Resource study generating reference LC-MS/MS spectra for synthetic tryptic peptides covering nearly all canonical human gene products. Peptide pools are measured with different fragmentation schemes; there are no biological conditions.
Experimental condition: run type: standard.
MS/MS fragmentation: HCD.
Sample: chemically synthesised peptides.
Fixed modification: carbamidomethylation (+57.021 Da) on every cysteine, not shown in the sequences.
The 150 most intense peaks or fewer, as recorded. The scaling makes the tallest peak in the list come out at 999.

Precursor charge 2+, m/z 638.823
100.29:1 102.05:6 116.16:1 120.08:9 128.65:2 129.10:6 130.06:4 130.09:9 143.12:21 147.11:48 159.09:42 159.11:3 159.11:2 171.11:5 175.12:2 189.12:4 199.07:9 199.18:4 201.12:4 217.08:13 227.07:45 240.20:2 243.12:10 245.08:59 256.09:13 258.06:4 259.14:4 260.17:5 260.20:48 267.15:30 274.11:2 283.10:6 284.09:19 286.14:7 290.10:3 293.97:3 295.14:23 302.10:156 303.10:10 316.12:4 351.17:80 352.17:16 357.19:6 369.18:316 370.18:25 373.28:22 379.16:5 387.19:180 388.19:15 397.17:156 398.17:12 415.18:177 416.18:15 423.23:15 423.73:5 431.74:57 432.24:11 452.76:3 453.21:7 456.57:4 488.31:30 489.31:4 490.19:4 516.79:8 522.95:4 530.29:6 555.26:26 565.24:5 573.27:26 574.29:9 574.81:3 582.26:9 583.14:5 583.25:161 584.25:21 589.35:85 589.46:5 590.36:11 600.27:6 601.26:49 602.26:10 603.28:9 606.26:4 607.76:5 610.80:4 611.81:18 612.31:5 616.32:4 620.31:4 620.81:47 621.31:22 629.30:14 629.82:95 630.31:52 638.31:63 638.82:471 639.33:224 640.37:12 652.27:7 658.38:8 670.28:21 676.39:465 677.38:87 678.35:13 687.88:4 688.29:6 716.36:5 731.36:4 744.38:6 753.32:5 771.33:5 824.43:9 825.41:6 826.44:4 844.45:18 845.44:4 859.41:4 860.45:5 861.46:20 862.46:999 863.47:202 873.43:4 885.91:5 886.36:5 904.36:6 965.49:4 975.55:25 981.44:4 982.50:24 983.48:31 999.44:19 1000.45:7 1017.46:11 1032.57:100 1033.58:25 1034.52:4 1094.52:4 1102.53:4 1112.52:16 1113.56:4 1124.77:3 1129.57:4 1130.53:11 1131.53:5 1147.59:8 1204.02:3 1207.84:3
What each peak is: y1 +K (147.11) | y2 +L (260.20) | y3 +I (373.28) | y4 +D (488.31) | y5 +T (589.35) | y6 +S (676.39) | y7 +W (862.46) | y7^2 (431.74) | y8 +I (975.55) | y9 +G (1032.57) | y9^2 (516.79) | y10 +D (1147.59) | b2 +ED (245.08) | b3 +G (302.10) | b4 +I (415.18) | b5 +W (601.26) | b6 +S (688.29) | b8 +TD (904.36) | b9 +I (1017.46) | b10 +L (1130.53) | y1-18 (129.10) | y1-17 (130.09) | y6-18 (658.38) | y7-18 (844.45) | y7-17^2 (423.23) | b2-18 (227.07) | b3-18 (284.09) | b4-18 (397.17) | b5-18 (583.25) | b6-18 (670.28) | b7-18 (771.33) | b8-18 (886.36) | b9-18 (999.44) | b10-18 (1112.52) | a1 (102.05) | a2 (217.08) | a4 (387.19) | a5 (573.27) | a10 (1102.53) | precursor-18^2 (629.82) | precursor^2 (638.82) | int GI-28 (143.12) | int GI (171.11) | int DGI (286.14) | int GIW (357.19) | int WSTD (490.19) | immonium W (159.09) | b3 isotope (303.10) | a4 isotope (388.19) | b4-18 isotope (398.17) | b4 isotope (416.18) | y7-17^2 isotope (423.73) | y7^2 isotope (432.24) | y4 isotope (489.31) | b5-18 isotope (584.25) | y5 isotope (590.36) | b5 isotope (602.26) | precursor-18^2 isotope (630.31) | precursor^2 isotope (639.33) | y6 isotope (677.38) | y7 isotope (863.47) | b9-18 isotope (1000.45) | y9 isotope (1033.58) | b10 isotope (1131.53)
Call: EDGIWSTDILK (confidence 0.99)
Monoisotopic mass: 1275.6347 Da
Explained intensity: 80%
Bond coverage: 10 of 10
Measured neutral mass: 1275.631 Da
Residues the ladder does not order: none